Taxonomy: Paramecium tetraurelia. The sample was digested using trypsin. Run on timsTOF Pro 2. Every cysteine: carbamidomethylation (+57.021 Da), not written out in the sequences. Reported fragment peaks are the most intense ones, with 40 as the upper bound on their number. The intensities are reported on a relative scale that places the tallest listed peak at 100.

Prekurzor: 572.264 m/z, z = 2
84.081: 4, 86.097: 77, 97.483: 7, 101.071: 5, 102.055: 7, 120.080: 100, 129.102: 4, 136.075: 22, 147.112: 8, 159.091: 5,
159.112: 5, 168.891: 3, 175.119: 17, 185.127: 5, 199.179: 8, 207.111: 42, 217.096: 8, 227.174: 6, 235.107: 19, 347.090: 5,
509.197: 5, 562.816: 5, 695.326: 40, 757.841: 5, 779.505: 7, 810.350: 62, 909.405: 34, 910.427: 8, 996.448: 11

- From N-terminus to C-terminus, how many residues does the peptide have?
  It contains 9 residues.

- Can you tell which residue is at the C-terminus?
  Arginine, written R.

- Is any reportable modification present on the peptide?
  No reportable modification.

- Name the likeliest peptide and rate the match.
  FSVDGNWYR 99%

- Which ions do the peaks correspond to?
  [(120.08, "Imm-F"), (136.08, "Imm-Y"), (159.09, "Imm-W"), (175.12, "y1"), (207.11, "a2"), (217.10, "b2-H2O"), (235.11, "b2"), (695.33, "y5"), (810.35, "y6"), (996.45, "y8")]